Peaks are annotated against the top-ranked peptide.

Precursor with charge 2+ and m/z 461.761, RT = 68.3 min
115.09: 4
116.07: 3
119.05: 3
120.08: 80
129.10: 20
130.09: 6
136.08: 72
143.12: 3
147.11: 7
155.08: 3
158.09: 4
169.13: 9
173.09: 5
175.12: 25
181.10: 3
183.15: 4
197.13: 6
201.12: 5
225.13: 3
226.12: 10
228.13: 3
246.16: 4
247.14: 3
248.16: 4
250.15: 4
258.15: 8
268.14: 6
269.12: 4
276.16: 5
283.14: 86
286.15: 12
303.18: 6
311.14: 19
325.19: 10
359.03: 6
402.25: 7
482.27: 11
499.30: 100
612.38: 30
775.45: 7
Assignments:
175.12: y1
303.18: y2
402.25: y3
499.30: y4
250.15: y4^2+
612.38: y5
775.45: y6
311.14: b2
158.09: y1-17
286.15: y2-17
482.27: y4-17
283.14: a2
169.13: int(PV-28)
197.13: int(PV)
228.13: int(VQ)
325.19: int(PVQ)
120.08: imm. F
136.08: imm. Y
Best candidate: FYIPVQR
Assignment confidence: 99%
Elemental formula: C45H67N11O10; Theoretical neutral mass: 921.5072 Da; Intensity explained: 81%; Cleavages seen: 6 of 6; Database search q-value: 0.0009; Protein match: Oxygen-regulated protein 1 (Rp1, A0A140LHJ6); Protein positions: 371-377; Organism: Mus musculus; Order not fixed by the main ion series: none

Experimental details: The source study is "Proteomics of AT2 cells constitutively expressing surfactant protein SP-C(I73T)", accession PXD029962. Biological source: Mus musculus. Digest: trypsin. Recorded with HCD fragmentation (instrument: Q Exactive HF).